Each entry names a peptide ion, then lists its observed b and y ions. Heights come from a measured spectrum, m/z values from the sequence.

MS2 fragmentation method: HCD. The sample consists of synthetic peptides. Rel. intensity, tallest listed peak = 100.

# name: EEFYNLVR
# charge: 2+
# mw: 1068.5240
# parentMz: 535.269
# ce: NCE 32
#Mass;I;label
175.12;21;y1
259.09;29;b2
274.19;26;y2
387.27;35;y3
406.16;4;b3
406.23;5;y6 2+
501.31;94;y4
664.38;100;y5
811.45;94;y6
940.49;8;y7

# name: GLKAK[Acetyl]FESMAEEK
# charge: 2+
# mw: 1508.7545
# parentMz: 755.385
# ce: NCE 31
#Mass;I;label
147.11;34;y1
276.16;28;y2
299.21;6;b3
370.24;47;b4
405.20;11;y3
476.24;20;y4
540.35;27;b5
607.28;11;y5
670.33;89;y11 2+
687.42;11;b6
694.31;30;y6
726.87;12;y12 2+
823.35;27;y7
903.49;4;b8
970.42;70;y8
1034.53;5;b9
1105.57;11;b10
1140.52;56;y9
1211.56;100;y10
1234.61;16;b11
1339.66;12;y11

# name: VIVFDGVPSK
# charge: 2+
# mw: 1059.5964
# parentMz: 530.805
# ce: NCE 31
#Mass;I;label
147.11;5;y1
213.16;60;b2
234.14;5;y2
312.23;7;b3
331.20;100;y3
430.27;2;y4
487.29;15;y5
602.31;19;y6
631.34;1;b6
749.38;42;y7
848.45;63;y8
961.54;5;y9

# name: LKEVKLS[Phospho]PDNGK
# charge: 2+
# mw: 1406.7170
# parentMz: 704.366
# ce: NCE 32
#Mass;I;label
147.11;40;y1
204.13;35;y2
242.19;50;b2
318.18;57;y3
371.23;56;b3
470.30;38;b4
530.26;100;y5
598.39;16;b5
647.82;27;y11 2+
697.26;24;y6
810.34;24;y7
938.43;41;y8
1037.50;23;y9
1090.55;23;b9
1166.55;36;y10